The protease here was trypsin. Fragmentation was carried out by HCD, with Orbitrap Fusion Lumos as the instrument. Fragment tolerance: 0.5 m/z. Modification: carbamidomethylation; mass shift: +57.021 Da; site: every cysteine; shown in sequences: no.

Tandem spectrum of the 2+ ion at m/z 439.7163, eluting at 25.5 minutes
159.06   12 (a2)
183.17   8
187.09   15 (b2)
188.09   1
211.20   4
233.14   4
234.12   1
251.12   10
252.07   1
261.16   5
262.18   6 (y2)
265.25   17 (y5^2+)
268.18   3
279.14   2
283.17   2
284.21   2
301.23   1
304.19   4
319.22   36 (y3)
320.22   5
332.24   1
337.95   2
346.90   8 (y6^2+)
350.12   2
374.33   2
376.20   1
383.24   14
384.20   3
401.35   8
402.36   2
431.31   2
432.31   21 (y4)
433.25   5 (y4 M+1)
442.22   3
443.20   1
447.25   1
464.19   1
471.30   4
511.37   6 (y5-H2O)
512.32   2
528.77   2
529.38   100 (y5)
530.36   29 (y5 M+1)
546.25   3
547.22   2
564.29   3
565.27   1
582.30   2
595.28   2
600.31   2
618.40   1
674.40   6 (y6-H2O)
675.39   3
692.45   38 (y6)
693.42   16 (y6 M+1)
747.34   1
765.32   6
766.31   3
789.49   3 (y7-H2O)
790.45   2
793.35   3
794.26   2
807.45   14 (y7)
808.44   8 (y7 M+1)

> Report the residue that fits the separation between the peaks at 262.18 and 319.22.
The observed gap, 57.04, agrees with the residue mass of glycine (G), 57.02.

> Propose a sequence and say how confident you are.
ADYPIGDK [almost certain]

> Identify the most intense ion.
m/z 529.38, ion y5, the last 5 residues (PIGDK), charge 1+.